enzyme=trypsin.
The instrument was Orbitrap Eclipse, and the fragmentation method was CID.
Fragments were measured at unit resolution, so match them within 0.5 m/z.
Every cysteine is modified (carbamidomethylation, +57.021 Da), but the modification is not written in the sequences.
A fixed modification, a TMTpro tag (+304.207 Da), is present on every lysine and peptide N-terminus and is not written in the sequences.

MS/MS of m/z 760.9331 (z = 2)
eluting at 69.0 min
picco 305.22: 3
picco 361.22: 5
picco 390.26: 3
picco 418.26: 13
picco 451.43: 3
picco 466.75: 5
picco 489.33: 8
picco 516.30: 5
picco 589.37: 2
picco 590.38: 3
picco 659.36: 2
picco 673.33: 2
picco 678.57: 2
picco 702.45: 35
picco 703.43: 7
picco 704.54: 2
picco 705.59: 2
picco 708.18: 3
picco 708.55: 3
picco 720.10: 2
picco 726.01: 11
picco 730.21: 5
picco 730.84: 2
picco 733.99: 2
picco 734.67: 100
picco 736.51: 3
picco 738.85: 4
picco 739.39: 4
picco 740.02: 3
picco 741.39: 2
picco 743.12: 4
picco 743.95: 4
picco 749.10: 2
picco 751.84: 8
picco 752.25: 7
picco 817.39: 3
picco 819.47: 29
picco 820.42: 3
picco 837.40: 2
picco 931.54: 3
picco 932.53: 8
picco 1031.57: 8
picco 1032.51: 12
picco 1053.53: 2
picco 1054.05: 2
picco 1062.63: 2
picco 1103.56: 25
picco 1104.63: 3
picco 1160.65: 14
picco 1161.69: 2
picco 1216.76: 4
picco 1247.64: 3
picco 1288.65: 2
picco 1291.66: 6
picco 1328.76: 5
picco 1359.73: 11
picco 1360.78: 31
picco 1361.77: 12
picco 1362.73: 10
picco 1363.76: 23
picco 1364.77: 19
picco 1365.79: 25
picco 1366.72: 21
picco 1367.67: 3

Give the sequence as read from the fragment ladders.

The precursor at m/z 760.9331 with charge 2+ has a neutral mass of 1519.852 Da.

y ladder as read from the C-terminus, with water plus a proton (19.018) as the base:
y(n) 361.22: +342.20 = a gap that could be R + W
y(n) 589.37: +228.15 = a gap that could be D + L/I, or E + V, or M + P, or N + N
y(n) 702.45: +113.08 = L/I
y(n) 817.39: +114.94 = D
y(n) 931.54: +114.15 = N
y(n) 1032.51: +100.97 = T
y(n) 1103.56: +71.05 = A
Last y -> MH+ (whole peptide): 417.30 = L/I with the terminal +304.21

From the N-terminus, the b series, with one proton (1.007) as its origin:
b1 418.26: +417.25 = L/I with the terminal +304.21
b2 489.33: +71.07 = A
b3 590.38: +101.05 = T
b5 819.47: +229.09 = a gap that could be D + N, or Q + T
b6 932.53: +113.06 = L/I
b7 1031.57: +99.04 = V
b8 1160.65: +129.08 = E
b9 1247.64: +86.99 = S
MH+ - H2O - last b ion: 255.21 = a gap that could be R + V

Combined: LATNDLVES<255.21>. These steps give only the mass of each gap. I and L are not distinguished.

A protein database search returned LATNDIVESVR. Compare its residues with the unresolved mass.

VR weighs 255.170, for the gap of 255.21.
Calculated mass 1519.853 Da; observed 1519.852 Da.

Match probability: 99%
Matched peaks:
m/z 361.22: y3
m/z 390.26: a1
m/z 418.26: b1
m/z 489.33: b2
m/z 589.37: y5
m/z 590.38: b3
m/z 702.45: y6
m/z 703.43: y6+i
m/z 751.84: parent-H2O^2
m/z 817.39: y7
m/z 819.47: b5
m/z 820.42: b5+i
m/z 931.54: y8
m/z 932.53: b6
m/z 1031.57: b7
m/z 1032.51: y9
m/z 1103.56: y10
m/z 1104.63: y10+i
m/z 1160.65: b8
m/z 1161.69: b8+i
m/z 1247.64: b9
m/z 1328.76: b10-H2O